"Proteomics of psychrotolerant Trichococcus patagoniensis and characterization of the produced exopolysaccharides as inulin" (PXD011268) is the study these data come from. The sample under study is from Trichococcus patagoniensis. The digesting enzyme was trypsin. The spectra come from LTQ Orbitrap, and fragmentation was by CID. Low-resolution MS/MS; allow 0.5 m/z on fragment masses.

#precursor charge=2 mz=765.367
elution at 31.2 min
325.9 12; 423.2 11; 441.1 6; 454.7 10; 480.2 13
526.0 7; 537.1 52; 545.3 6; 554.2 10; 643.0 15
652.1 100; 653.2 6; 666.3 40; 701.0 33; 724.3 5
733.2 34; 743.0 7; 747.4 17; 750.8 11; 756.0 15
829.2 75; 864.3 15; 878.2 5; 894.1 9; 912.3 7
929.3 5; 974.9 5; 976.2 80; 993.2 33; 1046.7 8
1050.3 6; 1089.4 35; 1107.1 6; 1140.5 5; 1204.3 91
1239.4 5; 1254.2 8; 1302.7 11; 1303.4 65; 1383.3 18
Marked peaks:
325.9,b3
423.2,y3 or b4-H2O
441.1,b4
480.2,y4
537.1,y5
545.3,y9 2+
554.2,b5
652.1,y11 2+
666.3,y6
756.0,parent-H2O 2+
829.2,y7
864.3,b7
976.2,y8
993.2,b8
1050.3,b9
1089.4,y9
1204.3,y10
1254.2,b11
1303.4,y11
1383.3,b12
Candidate peptides:
- LIVDLM(ox)YEGGM(ox)EK [0.99]
PTMs: oxidation on M6 and oxidation on M11
Formula: C66H108N14O23S2
Bond coverage: 10 of 12
Organism: Trichococcus patagoniensis
Precursor neutral mass: 1528.719 Da
Order not fixed by the main ion series: G10-M11